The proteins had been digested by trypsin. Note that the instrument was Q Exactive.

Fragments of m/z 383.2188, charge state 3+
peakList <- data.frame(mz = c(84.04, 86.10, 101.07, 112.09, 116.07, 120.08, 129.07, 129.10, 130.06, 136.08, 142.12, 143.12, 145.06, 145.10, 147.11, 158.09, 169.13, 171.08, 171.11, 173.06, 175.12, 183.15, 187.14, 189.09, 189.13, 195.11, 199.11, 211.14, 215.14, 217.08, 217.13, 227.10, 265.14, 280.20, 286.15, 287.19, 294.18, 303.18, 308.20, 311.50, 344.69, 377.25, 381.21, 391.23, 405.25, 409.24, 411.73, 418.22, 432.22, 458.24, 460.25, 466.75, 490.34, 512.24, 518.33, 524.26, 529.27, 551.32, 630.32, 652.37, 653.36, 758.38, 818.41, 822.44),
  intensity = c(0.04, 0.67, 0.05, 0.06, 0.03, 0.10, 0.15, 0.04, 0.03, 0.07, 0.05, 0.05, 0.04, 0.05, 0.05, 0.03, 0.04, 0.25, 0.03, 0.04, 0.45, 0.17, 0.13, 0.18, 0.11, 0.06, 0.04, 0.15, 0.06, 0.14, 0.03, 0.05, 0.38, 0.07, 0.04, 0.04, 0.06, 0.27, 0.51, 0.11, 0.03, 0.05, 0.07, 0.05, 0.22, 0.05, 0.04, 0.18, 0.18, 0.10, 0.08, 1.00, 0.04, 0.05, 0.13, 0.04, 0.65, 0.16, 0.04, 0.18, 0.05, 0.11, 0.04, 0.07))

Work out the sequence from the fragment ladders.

A precursor at m/z 383.2188 with charge 3+ means a neutral mass of 1146.635 Da.

In the y series, reading runs from the C-terminus and begins at water plus a proton (19.018):
y1 175.12: +156.10 = R
y2 303.18: +128.06 = Q
y3 432.22: +129.04 = E
y4 529.27: +97.05 = P
y5 630.32: +101.05 = T
Mass difference, last y ion to MH+: 517.32 = a gap (residues unknown)

b fragments, read from the N-terminus, starting with one proton (1.007):
b2 211.14: +210.13 = a gap consistent with L/I + P
b3 308.20: +97.06 = P
b4 405.25: +97.05 = P
b5 518.33: +113.08 = L/I

From these steps alone: <210.13>PPLTPEQR. Each L may be isoleucine.

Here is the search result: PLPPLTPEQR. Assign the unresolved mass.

210.13 = PL (calculated 210.137)
The whole peptide comes to 1146.640 Da, against 1146.635 measured.

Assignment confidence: 99%
Annotated peaks:
  84.04 immonium E-H2O
  86.10 immonium L/I
  101.07 immonium Q
  112.09 immonium R-NH3
  158.09 y1-NH3
  171.11 internal TP-CO
  175.12 y1
  183.15 a2
  187.14 internal LT-CO
  195.11 internal PP
  199.11 internal TP
  211.14 b2
  215.14 internal LT
  227.10 internal PE
  265.14 y4++
  280.20 a3
  286.15 y2-NH3
  303.18 y2
  308.20 b3
  377.25 a4
  405.25 b4
  409.24 internal PPLT
  411.73 y7-H2O++
  432.22 y3
  460.25 y8-H2O++
  490.34 a5
  512.24 y4-NH3
  518.33 b5
  529.27 y4
  630.32 y5
  822.44 y7-H2O